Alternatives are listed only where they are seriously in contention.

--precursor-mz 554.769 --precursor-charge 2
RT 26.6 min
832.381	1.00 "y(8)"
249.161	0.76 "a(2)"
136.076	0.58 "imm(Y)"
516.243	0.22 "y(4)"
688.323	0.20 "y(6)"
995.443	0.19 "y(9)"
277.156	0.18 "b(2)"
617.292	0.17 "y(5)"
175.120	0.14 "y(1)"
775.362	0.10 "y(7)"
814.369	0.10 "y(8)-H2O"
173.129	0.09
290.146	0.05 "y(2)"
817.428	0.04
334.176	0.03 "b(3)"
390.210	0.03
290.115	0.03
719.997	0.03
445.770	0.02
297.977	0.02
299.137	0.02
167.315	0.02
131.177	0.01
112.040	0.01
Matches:
1. LYGSATPEDR (prob. 99%)
Molecular formula: C47H73N13O18
Calculated mass: 1107.5197 Da
Matched intensity: 92%
Cleavages seen: 8 of 9
Source protein: Alpha-sarcoglycan (SGCA, Q16586)
Location: 89-98
Taxon: Homo sapiens
Measured neutral mass: 1107.523 Da

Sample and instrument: Sample: Homo sapiens. Fragmentation was carried out by HCD.